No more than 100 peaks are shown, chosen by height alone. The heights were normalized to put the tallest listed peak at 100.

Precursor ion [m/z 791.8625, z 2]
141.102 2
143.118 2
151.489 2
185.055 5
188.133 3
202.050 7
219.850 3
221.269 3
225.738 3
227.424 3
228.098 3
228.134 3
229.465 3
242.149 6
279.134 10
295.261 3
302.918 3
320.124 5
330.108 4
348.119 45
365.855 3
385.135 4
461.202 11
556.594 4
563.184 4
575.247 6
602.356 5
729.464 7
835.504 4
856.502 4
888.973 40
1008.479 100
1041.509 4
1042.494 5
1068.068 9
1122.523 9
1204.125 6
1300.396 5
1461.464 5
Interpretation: W[Dioxidation]ELNPGDGAFYGPK (prob. 40%)
Fragment ions: y10 at 1008.479, b2 at 348.119, b3 at 461.202, y11 at 1122.523, b4 at 575.247, a2 at 320.124, b2-H2O at 330.108, LN internal at 228.134

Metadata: The analysed material came from Mus musculus. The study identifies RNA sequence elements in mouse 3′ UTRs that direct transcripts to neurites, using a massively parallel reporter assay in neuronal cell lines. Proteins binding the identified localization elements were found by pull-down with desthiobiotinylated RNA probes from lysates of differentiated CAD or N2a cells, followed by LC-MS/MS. Recorded for this sample: material: RNA pull-down eluate from differentiated neuronal cell lysate; extract: desthiobiotinylated RNA affinity purification. The digestion used trypsin. The spectra were recorded on Q Exactive HF. Multiply charged fragments may be listed at their singly charged m/z, since the data were charge-deconvoluted.